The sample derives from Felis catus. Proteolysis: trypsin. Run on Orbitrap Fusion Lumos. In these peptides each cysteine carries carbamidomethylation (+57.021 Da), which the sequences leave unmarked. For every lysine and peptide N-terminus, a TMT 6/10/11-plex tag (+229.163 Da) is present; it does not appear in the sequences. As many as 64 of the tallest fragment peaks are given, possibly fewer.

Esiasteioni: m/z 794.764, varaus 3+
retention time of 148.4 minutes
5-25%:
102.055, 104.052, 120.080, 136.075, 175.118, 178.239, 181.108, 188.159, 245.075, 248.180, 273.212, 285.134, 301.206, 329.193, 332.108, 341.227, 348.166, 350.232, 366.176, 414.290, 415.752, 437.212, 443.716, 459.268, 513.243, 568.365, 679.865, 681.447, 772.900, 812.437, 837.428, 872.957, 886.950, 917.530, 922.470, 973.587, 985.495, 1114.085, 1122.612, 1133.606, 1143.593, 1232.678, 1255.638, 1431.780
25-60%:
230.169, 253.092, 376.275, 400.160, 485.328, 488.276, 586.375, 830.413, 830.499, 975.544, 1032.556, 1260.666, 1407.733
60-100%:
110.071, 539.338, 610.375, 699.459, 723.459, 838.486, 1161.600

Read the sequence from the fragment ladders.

The precursor is at m/z 794.764, its charge is 3+, and its neutral mass is 2381.270 Da.

y series, read from the C-terminus, beginning at water plus a proton (19.018):
y1 376.275: +357.257 = K(+229.16)
y2 539.338: +163.063 = Y
y3 610.375: +71.037 = A
y4 723.459: +113.084 = L/I
y5 838.486: +115.027 = D
y6 975.544: +137.058 = H
y7 1122.612: +147.068 = F
Difference between MH+ and the last y ion: 1259.67 = an open gap

From the N-terminus, the b series, with one proton (1.007) as its origin:
b1 301.206: +300.199 = A with the terminal +229.16
b2 414.290: +113.084 = L/I
b3 485.328: +71.038 = A
b4 586.375: +101.047 = T
b5 699.459: +113.084 = L/I
b6 830.499: +131.040 = M
b7 917.530: +87.031 = S
b8 1032.556: +115.026 = D
b9 1161.600: +129.044 = E
b10 1260.666: +99.066 = V
b11 1407.733: +147.067 = F

AIATLMSDEVFHDIAYK matches; calculated mass 2381.271 Da. The masses do not tell L from I, so that choice is not read from the ladders.

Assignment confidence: near certain
Peak identities: {"376.275": "y1", "539.338": "y2", "610.375": "y3", "723.459": "y4", "838.486": "y5", "975.544": "y6", "488.276": "y6++", "1122.612": "y7", "301.206": "b1", "414.290": "b2", "485.328": "b3", "586.375": "b4", "699.459": "b5", "830.499": "b6", "917.530": "b7", "1032.556": "b8", "1161.600": "b9", "1260.666": "b10", "1407.733": "b11", "772.900": "b12++", "830.413": "b13++", "886.950": "b14++", "922.470": "b15++", "568.365": "b4-H2O", "681.447": "b5-H2O", "1143.593": "b9-H2O", "273.212": "a1", "1133.606": "a9", "1232.678": "a10", "245.075": "internal-DE", "253.092": "internal-HD", "285.134": "internal-FH", "332.108": "internal-SDE", "366.176": "internal-HDI", "400.160": "internal-FHD", "437.212": "internal-HDIA", "513.243": "internal-EVFH", "102.055": "imm E", "104.052": "imm M", "110.071": "imm H", "120.080": "imm F", "136.075": "imm Y", "230.169": "tag ion"}